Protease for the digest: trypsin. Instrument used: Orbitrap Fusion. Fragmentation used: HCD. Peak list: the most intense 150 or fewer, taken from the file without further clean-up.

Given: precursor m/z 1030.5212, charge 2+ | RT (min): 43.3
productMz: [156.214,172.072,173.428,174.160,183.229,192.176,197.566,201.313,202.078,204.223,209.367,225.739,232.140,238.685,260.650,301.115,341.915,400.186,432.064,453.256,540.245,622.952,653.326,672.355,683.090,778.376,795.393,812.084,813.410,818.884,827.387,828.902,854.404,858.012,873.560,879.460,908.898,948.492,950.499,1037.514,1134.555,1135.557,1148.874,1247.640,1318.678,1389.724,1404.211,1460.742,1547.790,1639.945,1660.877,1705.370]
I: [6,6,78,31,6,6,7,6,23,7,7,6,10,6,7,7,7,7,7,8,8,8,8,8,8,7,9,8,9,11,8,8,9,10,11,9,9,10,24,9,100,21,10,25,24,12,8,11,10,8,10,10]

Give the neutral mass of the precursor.
2059.028 Da = 2 × (m/z − 1.00728).

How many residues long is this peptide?
It has 21 residues.

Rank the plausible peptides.
DGQVLSAAALPGAQISFSDGR
Estimated confidence: confident

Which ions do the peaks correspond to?
y2 232.140
y10 1037.514
y11 1134.555
y12 1247.640
y13 1318.678
y14 1389.724
y15 1460.742
y16 1547.790
y17 1660.877
b3 301.115
b4 400.186
b9 813.410
b7-H2O 653.326
b9-H2O 795.393
y11 iso1 1135.557

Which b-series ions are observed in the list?
b3, b4 and b9.

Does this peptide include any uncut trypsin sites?
Zero.